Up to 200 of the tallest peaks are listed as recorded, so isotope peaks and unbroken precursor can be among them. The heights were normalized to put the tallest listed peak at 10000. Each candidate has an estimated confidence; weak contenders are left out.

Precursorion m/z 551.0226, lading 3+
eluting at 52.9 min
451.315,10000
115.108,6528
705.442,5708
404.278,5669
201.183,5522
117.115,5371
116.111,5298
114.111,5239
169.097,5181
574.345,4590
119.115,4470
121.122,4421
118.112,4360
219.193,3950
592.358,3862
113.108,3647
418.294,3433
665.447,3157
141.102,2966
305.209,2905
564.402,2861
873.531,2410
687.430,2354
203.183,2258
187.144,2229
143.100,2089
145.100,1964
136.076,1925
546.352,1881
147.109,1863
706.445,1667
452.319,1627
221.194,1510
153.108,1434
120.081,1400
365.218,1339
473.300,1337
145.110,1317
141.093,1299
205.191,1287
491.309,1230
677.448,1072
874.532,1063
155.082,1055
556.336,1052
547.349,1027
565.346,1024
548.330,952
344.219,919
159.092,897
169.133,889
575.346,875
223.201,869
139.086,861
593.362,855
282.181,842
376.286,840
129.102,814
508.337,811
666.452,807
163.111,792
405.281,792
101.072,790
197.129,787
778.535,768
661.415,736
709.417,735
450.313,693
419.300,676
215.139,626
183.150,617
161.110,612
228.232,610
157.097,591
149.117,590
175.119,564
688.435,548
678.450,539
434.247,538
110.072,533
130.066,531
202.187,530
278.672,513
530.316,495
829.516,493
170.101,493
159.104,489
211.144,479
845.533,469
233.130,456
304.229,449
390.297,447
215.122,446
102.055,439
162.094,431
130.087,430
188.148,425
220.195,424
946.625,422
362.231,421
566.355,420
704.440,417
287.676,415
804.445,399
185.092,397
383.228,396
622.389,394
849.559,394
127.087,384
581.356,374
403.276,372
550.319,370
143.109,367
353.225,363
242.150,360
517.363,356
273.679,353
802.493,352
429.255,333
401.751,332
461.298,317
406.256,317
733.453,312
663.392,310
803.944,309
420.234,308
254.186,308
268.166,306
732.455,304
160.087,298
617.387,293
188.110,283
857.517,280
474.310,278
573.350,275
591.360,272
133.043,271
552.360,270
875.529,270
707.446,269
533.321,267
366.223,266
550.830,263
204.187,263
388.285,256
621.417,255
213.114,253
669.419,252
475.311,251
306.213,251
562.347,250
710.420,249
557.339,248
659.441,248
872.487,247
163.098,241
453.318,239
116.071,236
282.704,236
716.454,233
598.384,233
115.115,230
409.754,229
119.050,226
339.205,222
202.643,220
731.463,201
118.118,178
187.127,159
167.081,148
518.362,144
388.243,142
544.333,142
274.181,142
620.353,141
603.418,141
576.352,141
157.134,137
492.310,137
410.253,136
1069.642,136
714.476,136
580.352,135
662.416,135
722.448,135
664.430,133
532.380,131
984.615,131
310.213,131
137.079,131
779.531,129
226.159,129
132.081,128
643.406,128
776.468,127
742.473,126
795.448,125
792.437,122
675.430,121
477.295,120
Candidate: (+304.21)-VSTLPAITLK(+304.21) (high, 99%)
Molecular formula: C62[13C]14H135N17[15N]2O20 | Calculated monoisotopic mass: 1650.0541 Da | Error: -4.9 ppm | Matched intensity: 52% | Cleavages seen: 9 of 9 | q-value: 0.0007 | Protein: Cathepsin D (CTSD, P07339) | Protein positions: 332-341 | Organism: Homo sapiens | Neutral mass: 1650.046 Da
Annotated peaks: y1 451.315, y1++ 226.159, y2 564.402, y2++ 282.704, y3 665.447, y4 778.535, y5 849.559, y6 946.625, b1 404.278, b2 491.309, b3 592.358, b4 705.442, b5 802.493, b6 873.531, b2-H2O 473.300, b3-H2O 574.345, b4-H2O 687.430, b8-H2O 1069.642, a1 376.286, a4 677.448, a6 845.533, LPA internal 282.181, TLPA internal 383.228, cleaved tag 305.209, tag reporter 113.108, tag reporter 114.111, tag reporter 115.108, tag reporter 115.115, tag reporter 116.111, tag reporter 117.115, tag reporter 118.112, tag reporter 118.118, tag reporter 119.115, tag reporter 121.122, cleaved tag isotope 306.213, b1 isotope 405.281, y1 isotope 452.319, y1 2nd isotope 453.318, b2 isotope 492.310, b3-H2O isotope 575.346, b3-H2O 2nd isotope 576.352, b3 isotope 593.362, y3 isotope 666.452, a4 isotope 678.450, b4-H2O isotope 688.435, b4 isotope 706.445, b4 2nd isotope 707.446, b6 isotope 874.532, b6 2nd isotope 875.529

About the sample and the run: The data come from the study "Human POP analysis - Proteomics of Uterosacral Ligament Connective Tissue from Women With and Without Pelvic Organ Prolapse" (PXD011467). Derived from Homo sapiens. Recorded for this sample: material: uterosacral ligament connective tissue. Proteins were proteolysed with trypsin. Which instrument? Q Exactive.